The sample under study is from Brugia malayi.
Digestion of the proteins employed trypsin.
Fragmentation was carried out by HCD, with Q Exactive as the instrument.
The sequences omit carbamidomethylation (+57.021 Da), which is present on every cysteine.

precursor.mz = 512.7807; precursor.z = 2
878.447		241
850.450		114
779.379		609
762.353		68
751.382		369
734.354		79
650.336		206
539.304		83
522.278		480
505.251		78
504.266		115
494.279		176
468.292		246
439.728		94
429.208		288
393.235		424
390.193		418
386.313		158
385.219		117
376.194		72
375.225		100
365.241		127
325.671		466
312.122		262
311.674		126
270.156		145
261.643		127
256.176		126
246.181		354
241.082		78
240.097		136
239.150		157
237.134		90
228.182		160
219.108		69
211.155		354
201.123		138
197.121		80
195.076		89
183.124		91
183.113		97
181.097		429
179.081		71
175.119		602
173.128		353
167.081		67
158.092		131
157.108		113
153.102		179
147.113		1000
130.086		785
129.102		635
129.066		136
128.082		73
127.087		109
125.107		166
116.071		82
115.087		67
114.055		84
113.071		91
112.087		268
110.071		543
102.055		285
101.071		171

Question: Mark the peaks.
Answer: 147.113 (y1), 130.086 (y1-NH3), 129.102 (y1-H2O), 779.379 (b6), 110.071 (imm H), 522.278 (b4), 325.671 (b5(2+)), 393.235 (b3), 390.193 (b6(2+)), 751.382 (a6), 246.181 (y2), 102.055 (imm E), 112.087 (imm R-NH3), 878.447 (b7), 650.336 (b5), 494.279 (a4), 101.071 (imm Q), 228.182 (a2), 239.150 (b2-NH3), 365.241 (a3), 261.643 (b4(2+)), 256.176 (b2), 504.266 (precursor-NH3(2+)), 850.450 (a7), 375.225 (y3), 439.728 (b7(2+)), 237.134 (internal VH), 505.251 (b4-NH3), 376.194 (y6-H2O(2+)), 762.353 (b6-NH3)

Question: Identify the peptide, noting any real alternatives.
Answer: RVHEQEVK
Conf.: 99%

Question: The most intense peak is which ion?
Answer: At m/z 147.113: y1, corresponding to the last residue (K), charge 1+.